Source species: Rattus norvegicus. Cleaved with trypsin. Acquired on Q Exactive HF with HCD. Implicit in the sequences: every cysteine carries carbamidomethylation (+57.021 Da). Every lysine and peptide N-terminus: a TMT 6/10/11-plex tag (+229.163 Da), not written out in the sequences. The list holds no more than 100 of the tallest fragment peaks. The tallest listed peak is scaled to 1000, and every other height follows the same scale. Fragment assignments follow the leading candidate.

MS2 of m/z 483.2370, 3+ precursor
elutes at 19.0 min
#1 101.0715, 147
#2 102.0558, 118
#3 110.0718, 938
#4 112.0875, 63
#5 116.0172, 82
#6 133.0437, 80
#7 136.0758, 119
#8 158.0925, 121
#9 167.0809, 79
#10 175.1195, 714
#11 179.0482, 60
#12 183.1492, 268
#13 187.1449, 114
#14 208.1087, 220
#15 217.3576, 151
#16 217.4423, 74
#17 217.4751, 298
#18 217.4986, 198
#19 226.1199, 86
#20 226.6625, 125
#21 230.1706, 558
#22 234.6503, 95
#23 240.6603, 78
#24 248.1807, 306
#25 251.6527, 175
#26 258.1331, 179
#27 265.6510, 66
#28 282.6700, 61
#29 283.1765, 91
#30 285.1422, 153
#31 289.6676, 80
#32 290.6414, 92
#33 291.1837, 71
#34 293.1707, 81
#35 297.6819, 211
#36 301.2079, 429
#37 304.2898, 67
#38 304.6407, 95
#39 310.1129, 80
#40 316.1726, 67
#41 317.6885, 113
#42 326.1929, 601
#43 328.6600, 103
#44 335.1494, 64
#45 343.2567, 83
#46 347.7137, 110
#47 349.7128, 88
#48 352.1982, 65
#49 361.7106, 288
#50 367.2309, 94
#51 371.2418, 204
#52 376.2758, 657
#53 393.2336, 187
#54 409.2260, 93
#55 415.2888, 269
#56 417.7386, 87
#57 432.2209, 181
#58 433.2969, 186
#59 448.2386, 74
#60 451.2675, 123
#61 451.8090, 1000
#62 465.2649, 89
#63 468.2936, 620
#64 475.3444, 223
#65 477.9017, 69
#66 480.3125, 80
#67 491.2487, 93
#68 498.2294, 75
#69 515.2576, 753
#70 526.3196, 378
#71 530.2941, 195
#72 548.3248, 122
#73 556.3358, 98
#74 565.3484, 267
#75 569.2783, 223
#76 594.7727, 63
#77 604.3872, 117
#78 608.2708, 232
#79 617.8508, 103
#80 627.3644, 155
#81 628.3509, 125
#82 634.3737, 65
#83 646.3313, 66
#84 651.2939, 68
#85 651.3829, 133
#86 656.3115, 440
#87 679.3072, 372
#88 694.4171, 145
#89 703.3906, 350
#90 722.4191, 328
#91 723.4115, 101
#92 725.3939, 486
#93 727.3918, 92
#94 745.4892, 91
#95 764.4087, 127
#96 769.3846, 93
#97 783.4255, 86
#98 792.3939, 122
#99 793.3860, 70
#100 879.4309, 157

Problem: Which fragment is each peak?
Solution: {"110.0718": "immonium H", "175.1195": "y1+", "230.1706": "intact tag", "656.3115": "y5+", "679.3072": "b3+", "608.2708": "b2+", "569.2783": "y4+", "432.2209": "y3+", "879.4309": "b5+", "285.1422": "y4++", "101.0715": "immonium Q", "792.3939": "b4+", "158.0925": "y1-NH3+", "102.0558": "immonium E", "328.6600": "y5++", "133.0437": "immonium C(cam)", "448.2386": "b1+", "112.0875": "immonium R-NH3"}

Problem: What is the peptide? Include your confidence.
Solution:
* W(+31.99)CALSHQER (fairly confident)

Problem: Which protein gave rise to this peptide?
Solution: Serotransferrin (Tf, P12346), residues 362 to 370; number of other genes with the same peptide: 1.

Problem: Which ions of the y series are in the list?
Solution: y1, y3, y4 and y5.

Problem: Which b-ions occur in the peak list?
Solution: b1, b2, b3, b4 and b5.